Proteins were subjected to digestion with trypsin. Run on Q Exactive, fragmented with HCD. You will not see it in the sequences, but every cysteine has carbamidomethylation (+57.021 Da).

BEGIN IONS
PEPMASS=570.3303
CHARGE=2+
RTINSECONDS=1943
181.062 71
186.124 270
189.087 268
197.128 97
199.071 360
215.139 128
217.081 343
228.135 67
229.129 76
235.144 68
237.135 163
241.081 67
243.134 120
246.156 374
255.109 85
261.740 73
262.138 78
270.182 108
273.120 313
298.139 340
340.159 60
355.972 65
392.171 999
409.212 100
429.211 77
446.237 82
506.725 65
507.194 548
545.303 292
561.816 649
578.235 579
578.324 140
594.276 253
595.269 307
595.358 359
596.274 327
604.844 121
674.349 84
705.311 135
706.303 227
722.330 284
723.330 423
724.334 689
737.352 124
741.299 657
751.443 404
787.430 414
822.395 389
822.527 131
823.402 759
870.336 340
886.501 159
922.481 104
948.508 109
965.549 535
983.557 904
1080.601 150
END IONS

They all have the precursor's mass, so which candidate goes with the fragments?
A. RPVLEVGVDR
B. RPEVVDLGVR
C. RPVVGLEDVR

Result: A, RPVLEVGVDR.

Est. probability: 99%
Peak annotations: 983.557 y9, 561.816 precursor-NH3^2, 965.549 b9, 787.430 y7, 751.443 b7, 595.358 b5, 273.120 y2-NH3, 545.303 y5, 237.135 b2-NH3, 886.501 y8, 578.324 b5-NH3, 948.508 b9-NH3, 674.349 y6, 446.237 y4, 429.211 y4-NH3